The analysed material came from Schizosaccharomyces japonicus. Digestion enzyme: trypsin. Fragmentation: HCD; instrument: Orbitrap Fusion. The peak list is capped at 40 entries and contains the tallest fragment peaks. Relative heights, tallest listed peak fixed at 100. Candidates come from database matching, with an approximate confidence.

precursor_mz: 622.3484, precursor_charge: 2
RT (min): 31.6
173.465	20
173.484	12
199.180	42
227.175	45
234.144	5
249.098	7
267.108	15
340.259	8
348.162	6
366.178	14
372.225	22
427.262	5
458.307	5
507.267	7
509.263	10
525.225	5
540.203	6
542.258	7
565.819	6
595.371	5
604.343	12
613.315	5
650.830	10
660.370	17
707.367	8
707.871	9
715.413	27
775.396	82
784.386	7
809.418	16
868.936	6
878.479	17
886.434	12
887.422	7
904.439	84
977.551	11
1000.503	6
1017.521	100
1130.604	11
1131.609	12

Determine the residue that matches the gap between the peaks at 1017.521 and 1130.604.
The spacing comes out at 113.083. That corresponds to leucine or isoleucine (L/I), residue mass 113.084.

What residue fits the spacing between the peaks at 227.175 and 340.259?
gap=113.084; residue=leucine or isoleucine (L/I); residue mass=113.084

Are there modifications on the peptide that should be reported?
Yes. Modification(s): deamidation on N5.

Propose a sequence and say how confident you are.
1. ILLEN[+0.9840]GQQISK (confident, 99%)

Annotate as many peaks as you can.
a_2 (199.180) | b_2 (227.175) | y_2 (234.144) | b_3 (340.259) | y_9^2+ (509.263) | y_6 (660.370) | y_7 (775.396) | y_8-H2O (886.434) | y_8 (904.439) | y_9-NH3 (1000.503) | y_9 (1017.521) | y_10 (1130.604) | y_10 13C (1131.609)

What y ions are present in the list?
y2, y6, y7, y8, y9 and y10.

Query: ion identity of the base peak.
m/z 1017.521 is due to y_9, that is, the last 9 residues (LENGQQISK), charge 1+.

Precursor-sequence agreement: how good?
The expected m/z is 622.3483, making the error +0.2 ppm.